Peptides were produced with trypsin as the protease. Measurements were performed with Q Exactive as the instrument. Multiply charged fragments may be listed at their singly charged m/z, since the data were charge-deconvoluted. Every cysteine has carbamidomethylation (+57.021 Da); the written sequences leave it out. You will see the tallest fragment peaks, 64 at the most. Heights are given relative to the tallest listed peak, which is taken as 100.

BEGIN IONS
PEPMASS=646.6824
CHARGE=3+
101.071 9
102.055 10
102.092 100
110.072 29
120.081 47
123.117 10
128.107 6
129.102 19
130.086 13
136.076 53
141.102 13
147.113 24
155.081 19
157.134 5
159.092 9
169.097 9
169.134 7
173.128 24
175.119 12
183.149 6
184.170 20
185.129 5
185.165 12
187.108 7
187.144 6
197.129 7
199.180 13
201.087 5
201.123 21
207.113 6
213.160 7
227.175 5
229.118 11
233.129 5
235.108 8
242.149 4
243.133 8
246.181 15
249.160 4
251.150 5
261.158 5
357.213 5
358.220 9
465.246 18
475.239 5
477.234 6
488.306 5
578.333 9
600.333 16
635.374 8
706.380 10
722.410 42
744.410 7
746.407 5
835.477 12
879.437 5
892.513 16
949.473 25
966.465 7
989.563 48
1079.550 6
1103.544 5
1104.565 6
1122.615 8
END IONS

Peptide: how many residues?
17 residues long.

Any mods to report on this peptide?
No, nothing to report.

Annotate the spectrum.
mz,ion
147.113,y1
246.181,y2
488.306,y4
635.374,y5
722.410,y6
892.513,y8
989.563,y9
229.118,b2
465.246,b4
233.129,b4++
578.333,b5
706.380,b6
949.473,b8
475.239,b8++
1103.544,b10
129.102,y1-H2O
130.086,y1-NH3
357.213,y3-H2O
201.123,a2
155.081,internal PG
207.113,internal SF-CO
235.108,internal SF
242.149,internal IQ
243.133,internal LE
251.150,internal HI
261.158,internal FL
477.234,internal SFLE
101.071,imm(Q)
102.055,imm(E)
110.072,imm(H)
120.081,imm(F)

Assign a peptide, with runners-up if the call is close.
IDVHIQENPGISFLEVK (0.99)

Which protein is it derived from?
Uncharacterized protein isoform X1 (itih3b.2, A0A8M6Z906), residues 173 to 189.

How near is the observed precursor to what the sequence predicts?
Error -0.2 ppm vs. calculated m/z 646.6826.